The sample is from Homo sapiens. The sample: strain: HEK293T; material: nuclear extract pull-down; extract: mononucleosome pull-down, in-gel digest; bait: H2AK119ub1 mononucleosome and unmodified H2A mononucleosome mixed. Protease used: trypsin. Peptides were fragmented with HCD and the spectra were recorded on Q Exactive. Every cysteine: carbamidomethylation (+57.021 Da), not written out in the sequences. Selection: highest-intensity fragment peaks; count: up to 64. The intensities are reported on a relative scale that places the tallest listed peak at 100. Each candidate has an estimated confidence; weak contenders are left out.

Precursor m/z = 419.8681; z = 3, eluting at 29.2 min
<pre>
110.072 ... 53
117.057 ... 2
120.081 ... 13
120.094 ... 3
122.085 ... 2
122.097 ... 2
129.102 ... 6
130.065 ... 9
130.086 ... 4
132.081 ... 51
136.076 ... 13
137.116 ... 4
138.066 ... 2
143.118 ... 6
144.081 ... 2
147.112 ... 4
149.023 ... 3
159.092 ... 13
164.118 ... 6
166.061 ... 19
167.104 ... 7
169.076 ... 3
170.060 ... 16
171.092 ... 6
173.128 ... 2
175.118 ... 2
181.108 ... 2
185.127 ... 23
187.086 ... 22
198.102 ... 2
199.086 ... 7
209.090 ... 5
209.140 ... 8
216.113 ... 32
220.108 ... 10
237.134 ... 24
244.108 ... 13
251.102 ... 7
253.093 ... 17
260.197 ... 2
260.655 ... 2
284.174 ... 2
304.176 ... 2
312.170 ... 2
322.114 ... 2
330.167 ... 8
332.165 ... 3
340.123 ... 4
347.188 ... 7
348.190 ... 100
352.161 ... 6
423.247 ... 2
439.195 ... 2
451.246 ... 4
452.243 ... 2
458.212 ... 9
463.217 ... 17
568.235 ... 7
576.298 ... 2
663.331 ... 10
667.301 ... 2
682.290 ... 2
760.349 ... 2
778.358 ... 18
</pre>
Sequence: GWVHDSIDYR[Label:13C(6)15N(4)] 0.99
Mods: a heavy SILAC label on R10
Calculated mass: 1256.5814 Da
Explained intensity: 58%
Bonds covered: 8 of 9
From protein: Tyrosine-protein kinase BAZ1B (BAZ1B, Q9UIG0)
Neutral mass: 1256.582 Da
Order not shown by the fragments: G1-W2
Fragment ions: {"185.127": "y1", "348.190": "y2", "463.217": "y3", "576.298": "y4", "663.331": "y5", "778.358": "y6", "458.212": "y7++", "244.108": "b2", "682.290": "b6", "760.349": "y6-H2O", "216.113": "a2", "209.140": "internal VH-CO", "237.134": "internal VH", "253.093": "internal HD", "322.114": "internal HDS-H2O", "340.123": "internal HDS", "352.161": "internal VHD", "439.195": "internal VHDS", "110.072": "imm(H)", "136.076": "imm(Y)", "159.092": "imm(W)"}